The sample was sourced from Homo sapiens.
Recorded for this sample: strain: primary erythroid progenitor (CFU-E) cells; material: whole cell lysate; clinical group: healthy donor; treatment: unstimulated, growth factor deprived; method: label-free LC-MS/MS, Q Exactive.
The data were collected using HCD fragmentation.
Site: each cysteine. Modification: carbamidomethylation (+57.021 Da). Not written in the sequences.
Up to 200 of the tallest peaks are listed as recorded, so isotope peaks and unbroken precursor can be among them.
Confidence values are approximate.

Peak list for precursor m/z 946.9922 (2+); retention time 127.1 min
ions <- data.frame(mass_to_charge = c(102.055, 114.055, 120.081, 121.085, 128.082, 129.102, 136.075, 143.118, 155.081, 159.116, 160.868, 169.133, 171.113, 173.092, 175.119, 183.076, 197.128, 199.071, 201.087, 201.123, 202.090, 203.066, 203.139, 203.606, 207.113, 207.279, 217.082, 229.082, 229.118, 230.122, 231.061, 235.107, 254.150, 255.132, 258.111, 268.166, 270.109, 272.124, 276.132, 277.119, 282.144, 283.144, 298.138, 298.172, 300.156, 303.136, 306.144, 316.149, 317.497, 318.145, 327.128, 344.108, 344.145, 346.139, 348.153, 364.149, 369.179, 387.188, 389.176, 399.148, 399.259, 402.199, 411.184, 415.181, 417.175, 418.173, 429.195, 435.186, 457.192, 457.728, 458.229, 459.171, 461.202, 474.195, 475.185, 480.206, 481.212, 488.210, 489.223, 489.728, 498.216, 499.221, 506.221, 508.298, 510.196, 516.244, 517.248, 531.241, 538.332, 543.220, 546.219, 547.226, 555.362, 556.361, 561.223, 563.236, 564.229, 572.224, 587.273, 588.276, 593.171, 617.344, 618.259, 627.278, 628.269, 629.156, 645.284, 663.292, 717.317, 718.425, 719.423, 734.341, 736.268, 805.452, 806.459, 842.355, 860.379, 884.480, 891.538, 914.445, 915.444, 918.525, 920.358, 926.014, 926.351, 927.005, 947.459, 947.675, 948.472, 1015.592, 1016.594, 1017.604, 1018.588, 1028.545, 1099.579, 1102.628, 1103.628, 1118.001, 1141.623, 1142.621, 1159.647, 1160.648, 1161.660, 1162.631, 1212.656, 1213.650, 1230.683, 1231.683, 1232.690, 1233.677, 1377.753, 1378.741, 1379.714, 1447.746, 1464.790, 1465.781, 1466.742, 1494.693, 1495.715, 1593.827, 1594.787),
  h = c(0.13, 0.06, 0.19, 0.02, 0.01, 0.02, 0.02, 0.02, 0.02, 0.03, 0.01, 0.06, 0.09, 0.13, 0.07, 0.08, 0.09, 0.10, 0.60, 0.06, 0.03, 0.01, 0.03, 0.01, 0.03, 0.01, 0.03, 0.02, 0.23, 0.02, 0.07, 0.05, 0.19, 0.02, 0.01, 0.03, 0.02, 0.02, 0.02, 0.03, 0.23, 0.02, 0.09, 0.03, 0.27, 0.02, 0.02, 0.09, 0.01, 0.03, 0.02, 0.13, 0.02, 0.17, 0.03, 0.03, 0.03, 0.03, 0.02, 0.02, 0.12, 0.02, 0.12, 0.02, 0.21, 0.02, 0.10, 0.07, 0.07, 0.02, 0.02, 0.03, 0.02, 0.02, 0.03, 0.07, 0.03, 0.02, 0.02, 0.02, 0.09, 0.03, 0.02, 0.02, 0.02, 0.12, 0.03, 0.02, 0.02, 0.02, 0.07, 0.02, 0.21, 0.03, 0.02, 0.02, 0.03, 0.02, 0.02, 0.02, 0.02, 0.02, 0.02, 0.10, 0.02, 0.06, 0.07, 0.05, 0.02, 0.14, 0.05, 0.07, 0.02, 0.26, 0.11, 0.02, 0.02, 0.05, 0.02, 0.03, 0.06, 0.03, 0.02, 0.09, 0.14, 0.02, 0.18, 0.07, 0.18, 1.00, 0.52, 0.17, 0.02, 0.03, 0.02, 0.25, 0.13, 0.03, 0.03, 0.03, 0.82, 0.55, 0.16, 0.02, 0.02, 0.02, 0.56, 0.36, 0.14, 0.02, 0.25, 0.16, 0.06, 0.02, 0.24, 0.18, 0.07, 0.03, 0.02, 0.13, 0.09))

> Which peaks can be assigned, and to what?
102.055 (a1), 120.081 (F immonium), 121.085 (F immonium isotope), 136.075 (Y immonium), 143.118 (int. AV-CO), 169.133 (int. PV-CO), 171.113 (int. AV), 173.092 (a2), 183.076 (b2-H2O), 197.128 (int. PV), 199.071 (int. ES-H2O), 201.087 (b2), 201.123 (int. LS), 202.090 (b2 isotope), 203.139 (y2), 207.113 (int. SF-CO), 217.082 (int. ES), 229.118 (int. VE), 230.122 (int. VE isotope), 235.107 (int. SF), 268.166 (int. PVA), 276.132 (int. FAG), 282.144 (b3-H2O), 298.138 (int. VES-H2O), 300.156 (b3), 306.144 (int. SFA), 316.149 (int. VES), 346.139 (int. ESF-H2O), 364.149 (int. ESF), 387.188 (int. AVES), 399.259 (y4), 411.184 (b4-H2O), 429.195 (b4), 435.186 (int. ESFA), 498.216 (b5-H2O), 499.221 (b5-H2O isotope), 508.298 (y9++), 538.332 (y5-NH3), 555.362 (y5), 556.361 (y5 isotope), 617.344 (int. PLSYR), 645.284 (b6-H2O), 663.292 (b6), 718.425 (y6), 719.423 (y6 isotope), 734.341 (b7), 805.452 (y7), 806.459 (y7 isotope), 860.379 (b9-H2O), 1015.592 (y9), 1016.594 (y9 isotope), 1017.604 (y9 2nd isotope), 1102.628 (y10), 1103.628 (y10 isotope), 1141.623 (y11-H2O), 1142.621 (y11-H2O isotope), 1159.647 (y11), 1160.648 (y11 isotope), 1161.660 (y11 2nd isotope), 1212.656 (y12-H2O), 1213.650 (y12-NH3), 1230.683 (y12), 1231.683 (y12 isotope), 1232.690 (y12 2nd isotope), 1377.753 (y13), 1447.746 (y14-NH3), 1464.790 (y14), 1465.781 (y14 isotope), 1593.827 (y15)

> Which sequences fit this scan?
EAVESFAGSPLSYRPVAI
Match confidence: 99%

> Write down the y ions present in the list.
y2, y4, y5, y6, y7, y9, y10, y11, y12, y13, y14 and y15.

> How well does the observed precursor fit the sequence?
The calculated m/z is 946.9913, so the error is +1.0 ppm.